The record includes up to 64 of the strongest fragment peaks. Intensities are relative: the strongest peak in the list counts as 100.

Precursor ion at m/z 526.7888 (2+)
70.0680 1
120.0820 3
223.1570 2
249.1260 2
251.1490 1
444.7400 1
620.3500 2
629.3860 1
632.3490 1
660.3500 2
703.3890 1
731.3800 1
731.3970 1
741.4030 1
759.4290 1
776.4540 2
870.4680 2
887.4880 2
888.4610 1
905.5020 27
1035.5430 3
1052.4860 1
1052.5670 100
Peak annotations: 120.08 is immonium F, 249.13 is a2, 444.74 is y7-NH3++, 620.35 is y5, 632.35 is a5, 660.35 is b5, 703.39 is a6, 731.38 is b6, 759.43 is y6-NH3, 776.45 is y6, 870.47 is b7-NH3, 887.49 is b7, 888.46 is y7-NH3, 905.50 is y7, 1052.57 is prec
Suggested sequence: FERNLARF
Confidence: high, 99%
Modified residues: none | Precursor error: +6.4 ppm | Bond coverage: 6 of 7 | Protein match: Nucleolar transcription factor 1 (UBTF, P17480) | Location: 172-179 | Taxon: Homo sapiens | Residues the ladder does not order: N4-L5

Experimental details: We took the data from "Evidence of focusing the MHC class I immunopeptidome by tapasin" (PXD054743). The sample under study is from Homo sapiens. Sample conditions: strain: LCL 721.220; material: B-lymphoblast cell line; genotype: HLA-B*44:02 with tapasin; extract: MHC class I immunoaffinity purified peptides, acid eluted; fraction: 7. The peptides were analyzed without enzymatic digestion. Data acquired on TripleTOF 5600.